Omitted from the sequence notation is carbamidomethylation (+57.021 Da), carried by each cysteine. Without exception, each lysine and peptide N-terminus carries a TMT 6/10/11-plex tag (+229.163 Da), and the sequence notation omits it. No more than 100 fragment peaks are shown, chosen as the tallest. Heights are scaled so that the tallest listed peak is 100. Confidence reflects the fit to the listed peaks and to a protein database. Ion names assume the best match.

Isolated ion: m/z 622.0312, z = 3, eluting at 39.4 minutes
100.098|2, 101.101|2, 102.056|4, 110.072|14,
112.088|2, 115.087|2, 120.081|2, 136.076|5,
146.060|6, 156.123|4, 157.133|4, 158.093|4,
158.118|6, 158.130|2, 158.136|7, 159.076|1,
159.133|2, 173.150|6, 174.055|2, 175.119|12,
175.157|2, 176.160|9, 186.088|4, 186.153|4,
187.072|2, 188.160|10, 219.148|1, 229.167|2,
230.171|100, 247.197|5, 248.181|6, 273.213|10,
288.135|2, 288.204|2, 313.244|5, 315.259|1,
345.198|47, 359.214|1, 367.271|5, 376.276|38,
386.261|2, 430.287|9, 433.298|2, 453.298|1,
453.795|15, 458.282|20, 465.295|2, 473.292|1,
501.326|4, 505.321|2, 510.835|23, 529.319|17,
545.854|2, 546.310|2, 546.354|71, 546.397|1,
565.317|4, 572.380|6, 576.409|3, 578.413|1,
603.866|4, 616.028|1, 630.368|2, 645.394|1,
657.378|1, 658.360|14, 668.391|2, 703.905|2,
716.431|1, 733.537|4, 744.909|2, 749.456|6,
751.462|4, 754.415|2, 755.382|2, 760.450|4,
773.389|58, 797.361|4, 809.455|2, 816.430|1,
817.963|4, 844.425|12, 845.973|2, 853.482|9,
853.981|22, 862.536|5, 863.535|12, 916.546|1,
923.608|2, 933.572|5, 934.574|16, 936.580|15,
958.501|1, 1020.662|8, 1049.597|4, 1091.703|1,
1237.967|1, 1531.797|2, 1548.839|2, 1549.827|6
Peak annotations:
y1	376.276
y2	733.537
y2^2+	367.271
y3	923.608
y4	1020.662
y4^2+	510.835
y5	1091.703
y5^2+	546.354
y6^2+	603.866
y7^2+	668.391
y8^2+	703.905
y9^2+	760.450
b1	345.198
b2	458.282
b3	529.319
b4	658.360
b5	773.389
b6	844.425
b9^2+	744.909
y3-NH3^2+	453.795
b5-H2O	755.382
a2	430.287
a3	501.326
a4	630.368
a6	816.430
prec-H2O^3+	616.028
DA-CO internal	159.076
DA internal	187.072
PW[Trp->Kynurenin] internal	288.135
PW[Trp->Kynurenin]K internal	645.394
APW[Trp->Kynurenin]K internal	716.431
E immonium	102.056
tag ion	230.171
Assignment: DLAEDAPW[Trp->Kynurenin]KK (probable)
Chemical formula: C76[13C]12H141N16[15N]3O24
Backbone bonds with an ion: 9 of 9
Residues the ladder does not order: none

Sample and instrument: Sample species: Mus musculus. Experimental condition: strain: C57BL/6 background; material: tibialis anterior muscle; health: mixed: healthy and Duchenne muscular dystrophy models; time: 16 weeks of age; multiplexed genotypes: wild type, mdx, mdx52 (3 mice each); fraction: IEF fraction 51. Cleavage enzyme: trypsin. Setup: Q Exactive, HCD.